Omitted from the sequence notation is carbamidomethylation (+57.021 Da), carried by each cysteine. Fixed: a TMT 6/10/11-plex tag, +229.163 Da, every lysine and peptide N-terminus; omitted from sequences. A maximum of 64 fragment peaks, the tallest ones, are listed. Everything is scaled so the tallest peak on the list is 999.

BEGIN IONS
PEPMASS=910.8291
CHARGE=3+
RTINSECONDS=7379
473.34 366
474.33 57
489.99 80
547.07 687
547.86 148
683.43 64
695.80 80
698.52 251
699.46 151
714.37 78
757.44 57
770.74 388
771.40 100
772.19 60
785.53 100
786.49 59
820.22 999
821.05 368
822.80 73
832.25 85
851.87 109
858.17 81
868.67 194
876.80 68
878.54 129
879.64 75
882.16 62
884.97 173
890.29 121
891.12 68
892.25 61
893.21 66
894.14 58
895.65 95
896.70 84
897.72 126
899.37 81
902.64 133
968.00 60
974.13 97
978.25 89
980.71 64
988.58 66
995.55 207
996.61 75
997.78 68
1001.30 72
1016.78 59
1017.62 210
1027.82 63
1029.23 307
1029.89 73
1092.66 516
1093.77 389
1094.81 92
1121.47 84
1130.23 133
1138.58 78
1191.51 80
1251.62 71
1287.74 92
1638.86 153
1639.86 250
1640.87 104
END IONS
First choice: MESMNRPYTSLVPPLSPQPK, probable, 90%
Formula: C116[13C]8H202N28[15N]2O34S2; Error: +0.2 ppm; Explained intensity: 46%; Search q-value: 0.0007; Organism: Homo sapiens; Neutral mass: 2729.465 Da; Residues whose order the peaks leave open: M1-E2, S3-R6, P7-L11, P14-L15, P17-Q18, P19-K20
Identified fragments:
m/z 473.34: y2
m/z 698.52: y4
m/z 785.53: y5
m/z 995.55: y7
m/z 1092.66: y8
m/z 547.07: y8²⁺
m/z 1121.47: y18²⁺
m/z 489.99: b6²⁺
m/z 770.74: b11²⁺
m/z 1638.86: b12
m/z 820.22: b12²⁺
m/z 474.33: y2 M+1
m/z 786.49: y5 M+1
m/z 996.61: y7 M+1
m/z 1093.77: y8 M+1

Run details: Sample from Homo sapiens. Peptides were produced with trypsin as the protease. Spectra from Orbitrap Fusion, fragmentation method CID. Expect fragment mass errors of up to 0.5 m/z.